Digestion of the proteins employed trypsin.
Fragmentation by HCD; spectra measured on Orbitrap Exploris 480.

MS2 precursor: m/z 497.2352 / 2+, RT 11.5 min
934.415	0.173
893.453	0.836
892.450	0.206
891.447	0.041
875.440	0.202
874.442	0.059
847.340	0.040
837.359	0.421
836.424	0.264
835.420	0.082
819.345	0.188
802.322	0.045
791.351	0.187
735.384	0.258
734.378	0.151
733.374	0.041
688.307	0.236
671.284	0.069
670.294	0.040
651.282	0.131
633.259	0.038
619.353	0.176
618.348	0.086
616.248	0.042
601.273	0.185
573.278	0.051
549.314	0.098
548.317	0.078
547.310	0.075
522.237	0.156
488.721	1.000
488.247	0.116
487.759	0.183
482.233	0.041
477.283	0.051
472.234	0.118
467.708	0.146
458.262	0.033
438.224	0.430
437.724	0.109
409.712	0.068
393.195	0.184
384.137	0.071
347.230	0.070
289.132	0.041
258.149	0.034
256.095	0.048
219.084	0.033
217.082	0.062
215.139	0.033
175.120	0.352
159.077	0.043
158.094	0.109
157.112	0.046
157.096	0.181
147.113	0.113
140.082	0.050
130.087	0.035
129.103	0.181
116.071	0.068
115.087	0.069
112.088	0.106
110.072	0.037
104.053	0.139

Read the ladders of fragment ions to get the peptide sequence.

The precursor is at m/z 497.2352, its charge is 2+, and its neutral mass is 992.456 Da.

y-ion ladder, read starting at the C-terminus, from H2O plus a proton (19.018):
y1 175.120: +156.102 = R
y3 393.195: +218.075 = possibly A + M(+15.99), or M + S
y4 522.237: +129.042 = E
y5 651.282: +129.045 = E
y6 837.359: +186.077 = W
Delta (MH+ - last y): 156.10 = R

b-ion ladder, read starting at the N-terminus, from a single proton (1.007):
b ion 472.234: +471.227 = an unresolved gap
b ion 601.273: +129.039 = E
b ion 688.307: +87.034 = S
b ion 819.345: +131.038 = M
Gap between the last b ion and the whole peptide (MH+, less water): 156.11 = R

The peptide assignment is RWEESMR, for which the calculated mass is 992.450 Da.

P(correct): 0.99
Fragment matches: 175.120: y1, 393.195: y3, 522.237: y4, 651.282: y5, 837.359: y6, 472.234: b3, 601.273: b4, 688.307: b5, 819.345: b6, 158.094: y1-NH3, 289.132: y2-NH3, 633.259: y5-H2O, 670.294: b5-H2O, 671.284: b5-NH3, 802.322: b6-NH3, 573.278: a4, 791.351: a6, 488.721: prec-NH3 2+, 104.053: imm. M, 112.088: imm. R-NH3